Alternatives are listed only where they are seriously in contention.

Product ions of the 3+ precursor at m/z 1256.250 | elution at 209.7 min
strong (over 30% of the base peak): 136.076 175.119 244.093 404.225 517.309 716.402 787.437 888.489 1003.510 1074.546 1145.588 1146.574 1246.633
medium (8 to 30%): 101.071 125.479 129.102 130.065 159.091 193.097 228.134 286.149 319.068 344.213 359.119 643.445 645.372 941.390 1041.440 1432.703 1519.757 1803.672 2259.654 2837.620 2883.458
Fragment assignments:
175.119 → y1
404.225 → y3
517.309 → y4
645.372 → y5
716.402 → y6
787.437 → y7
888.489 → y8
1003.510 → y9
1074.546 → y10
1145.588 → y11
1246.633 → y12
1432.703 → y13
1519.757 → y14
286.149 → y2-17
193.097 → a2
228.134 → LN internal
244.093 → DQ internal
359.119 → DQD internal
101.071 → immonium Q
136.076 → immonium Y
159.091 → immonium W
Best match: GYDQDAYDGKDYIALNEDLSSWTAADTAAQITQR via the M+1 peak (90%)
Molecular formula: C162H241N43O61 | Monoisotopic mass: 3764.7078 Da | Backbone bonds with an ion: 13 of 33 | Observed mass: 3765.728 Da (M+1 peak) | Order taken from the database: G1-S20, T32-Q33

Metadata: Taxonomy: Homo sapiens. Recorded for this sample: material: peripheral blood mononuclear cells; treatment: untreated control; extract: cytoplasmic proteins; method: LC-MS/MS, Q Exactive. The fragmentation method was HCD.